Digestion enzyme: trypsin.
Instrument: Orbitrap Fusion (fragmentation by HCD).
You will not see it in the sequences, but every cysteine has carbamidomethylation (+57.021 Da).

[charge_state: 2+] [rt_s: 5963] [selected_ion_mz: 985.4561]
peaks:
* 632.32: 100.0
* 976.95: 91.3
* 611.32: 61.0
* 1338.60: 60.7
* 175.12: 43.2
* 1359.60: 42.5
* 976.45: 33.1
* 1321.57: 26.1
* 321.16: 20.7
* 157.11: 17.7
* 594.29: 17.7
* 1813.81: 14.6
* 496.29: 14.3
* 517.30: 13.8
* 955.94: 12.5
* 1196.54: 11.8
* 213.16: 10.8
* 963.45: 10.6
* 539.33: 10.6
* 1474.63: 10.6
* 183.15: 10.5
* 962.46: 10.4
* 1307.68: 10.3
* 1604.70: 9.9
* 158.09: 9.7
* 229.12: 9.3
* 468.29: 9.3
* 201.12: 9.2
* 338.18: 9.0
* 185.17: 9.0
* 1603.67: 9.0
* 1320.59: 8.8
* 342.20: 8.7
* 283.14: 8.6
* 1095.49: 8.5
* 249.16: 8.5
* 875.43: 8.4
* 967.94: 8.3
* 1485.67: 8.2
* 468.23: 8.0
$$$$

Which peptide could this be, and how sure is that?
RPIEDYTSFNDFFYR
Match probability: 99%

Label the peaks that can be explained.
mz,ion
157.11,y1-18
158.09,y1-17
175.12,y1
321.16,y2-17
338.18,y2
468.23,y3-17
468.29,a4
496.29,b4
594.29,b5-17
611.32,b5
632.32,y4
875.43,b7
962.46,b8
976.45,parent-18(2+)
976.95,parent-17(2+)
1095.49,y8
1196.54,y9
1320.59,b11-18
1321.57,b11-17
1338.60,b11
1359.60,y10
1474.63,y11
1485.67,b12
1603.67,y12
1813.81,y14

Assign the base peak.
m/z 632.32 is identified as y4, representing the last 4 residues (FFYR), charge 1+.

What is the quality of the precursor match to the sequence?
With a calculated m/z of 985.4576, the error comes to -1.5 ppm.

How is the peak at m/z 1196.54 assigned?
The signal at m/z 1196.54 is annotated y9: the last 9 residues (TSFNDFFYR), charge 1+.